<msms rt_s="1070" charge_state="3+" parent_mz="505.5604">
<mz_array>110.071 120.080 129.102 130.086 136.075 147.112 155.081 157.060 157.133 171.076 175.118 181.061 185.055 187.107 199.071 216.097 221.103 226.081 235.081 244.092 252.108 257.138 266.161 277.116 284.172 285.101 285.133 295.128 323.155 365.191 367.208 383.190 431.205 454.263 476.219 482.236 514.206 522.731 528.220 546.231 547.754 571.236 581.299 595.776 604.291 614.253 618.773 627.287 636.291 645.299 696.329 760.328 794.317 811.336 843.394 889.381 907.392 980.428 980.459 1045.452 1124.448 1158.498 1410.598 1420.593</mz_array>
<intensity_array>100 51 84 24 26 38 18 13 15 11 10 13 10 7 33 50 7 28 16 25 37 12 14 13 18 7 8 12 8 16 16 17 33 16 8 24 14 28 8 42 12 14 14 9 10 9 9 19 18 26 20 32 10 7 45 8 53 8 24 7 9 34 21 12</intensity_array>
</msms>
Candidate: NELNHFDVDM[+15.9949]HK [0.99]
PTMs: oxidation on M10; Monoisotopic mass: 1513.6620 Da; Precursor error: -1.7 ppm; Bonds covered: 10 of 11; Residues whose order the peaks leave open: N1-E2
Fragment assignments: 110.071 H immonium, 120.080 F immonium, 129.102 y1-H2O, 130.086 y1-NH3, 147.112 y1, 216.097 a2, 226.081 b2-H2O, 244.092 b2, 252.108 int. NH, 257.138 int. HF-CO, 266.161 y2-H2O, 284.172 y2, 285.101 int. M[+15.9949]H, 285.133 int. HF, 323.155 y5^2+, 365.191 int. LNH, 367.208 y3-CH4SO, 431.205 y3, 476.219 b8-H2O^2+, 482.236 y4-CH4SO, 514.206 int. NHFD, 522.731 y8^2+, 528.220 y4-H2O, 546.231 y4, 571.236 y9-NH3^2+, 581.299 y5-CH4SO, 604.291 y10-CH4SO^2+, 627.287 y5-H2O, 636.291 y10^2+, 645.299 y5, 696.329 y6-CH4SO, 760.328 y6, 843.394 y7-CH4SO, 889.381 y7-H2O, 907.392 y7, 980.459 y8-CH4SO, 1158.498 y9

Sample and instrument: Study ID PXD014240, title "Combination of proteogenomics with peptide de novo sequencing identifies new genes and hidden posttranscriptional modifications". The sample was taken from Sordaria macrospora. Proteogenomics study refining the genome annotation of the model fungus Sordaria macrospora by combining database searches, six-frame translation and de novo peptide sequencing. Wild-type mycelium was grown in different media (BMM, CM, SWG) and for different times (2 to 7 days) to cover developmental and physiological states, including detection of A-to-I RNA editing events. Sample conditions: strain: R19027 (wild type); genotype: wild type; genome: PRJNA391581; material: mycelium; time: 7 days; medium: BMM liquid medium; method: trypsin digestion, pH 8. Enzyme: trypsin.